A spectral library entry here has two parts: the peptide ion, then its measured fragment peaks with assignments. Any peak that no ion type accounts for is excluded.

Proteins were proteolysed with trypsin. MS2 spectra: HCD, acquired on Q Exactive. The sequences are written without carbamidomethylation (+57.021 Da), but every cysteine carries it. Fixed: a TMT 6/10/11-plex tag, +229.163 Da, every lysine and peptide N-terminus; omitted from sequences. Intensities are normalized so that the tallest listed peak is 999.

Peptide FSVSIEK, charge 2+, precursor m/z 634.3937
102.056:28 "Imm-E"
120.082:103 "Imm-F"
230.173:999 "intact tag"
349.247:101 "a1"
376.280:412 "y1"
377.243:174 "b1"
436.280:49 "a2"
464.275:187 "b2"
487.311:51 "y2-H2O"
505.322:136 "y2"
535.350:85 "a3"
545.334:31 "b3-H2O"
563.346:113 "b3"
618.408:56 "y3"
622.381:37 "a4"
625.388:36 "precursor-H2O^2"
632.367:43 "b4-H2O"
650.378:189 "b4"
705.441:183 "y4"
735.468:31 "a5"
745.451:31 "b5-H2O"
763.459:53 "b5"
804.512:61 "y5"
891.545:126 "y6"
892.500:60 "b6"
Chance of being right: 99%

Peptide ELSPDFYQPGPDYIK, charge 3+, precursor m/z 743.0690
101.073:147 "Imm-Q"
120.082:560 "Imm-F"
136.077:999 "Imm-Y"
155.083:177 "int PG"
185.094:82 "int SP"
213.089:297 "int PD"
230.173:414 "intact tag"
270.111:177 "int GPD"
292.132:87 "int YQ"
331.221:54 "a1"
359.217:280 "b1"
359.252:37 "y1-NH3"
360.160:31 "int PDF"
367.165:164 "int PGPD"
376.154:75 "int PDY"
376.280:773 "y1"
432.760:118 "y5^2"
433.175:44 "int GPDY"
444.306:51 "a2"
472.302:293 "b2"
489.365:426 "y2"
509.799:96 "y7^2"
530.230:42 "int PGPDY"
531.340:33 "a3"
541.323:51 "b3-H2O"
559.335:538 "b3"
643.317:31 "int PGPDYI"
652.429:435 "y3"
767.458:169 "y4"
771.416:994 "b5"
864.515:175 "y5"
890.492:137 "a6"
918.486:472 "b6"
921.534:181 "y6"
1018.587:324 "y7"
1053.556:90 "a7"
1081.550:124 "b7"
1129.628:33 "y8-NH3"
1209.607:91 "b8"
Chance of being right: 99%

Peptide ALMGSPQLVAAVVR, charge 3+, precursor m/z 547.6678
158.094:160 "y1-NH3"
171.115:218 "int VA"
175.121:608 "y1"
198.126:104 "int PQ-CO"
226.121:881 "int PQ"
230.173:317 "intact tag"
242.153:286 "int QL"
257.163:146 "y2-NH3"
273.215:105 "a1"
274.190:147 "y2"
284.200:109 "int LVA"
301.211:309 "b1"
341.222:231 "int QLV"
414.295:799 "b2"
444.298:289 "y4"
515.336:883 "y5"
545.335:375 "b3"
602.359:726 "b4"
614.405:705 "y6"
661.395:647 "a5"
671.380:373 "b5-H2O"
689.392:999 "b5"
727.491:614 "y7"
838.519:132 "y8-NH3"
886.506:142 "a7"
914.499:313 "b7"
Chance of being right: 99%

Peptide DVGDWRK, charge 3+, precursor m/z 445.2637
112.088:27 "Imm-R-NH3"
159.093:221 "Imm-W"
230.173:554 "intact tag"
258.182:30 "y2-NH3^2"
266.694:41 "y2^2"
345.200:237 "b1"
351.221:47 "y3-NH3^2"
359.735:999 "y3^2"
376.279:276 "y1"
416.275:46 "a2"
495.294:76 "y6^2"
501.292:107 "b3"
515.356:67 "y2-NH3"
588.327:29 "a4"
616.320:599 "b4"
701.439:19 "y3-NH3"
Chance of being right: 95%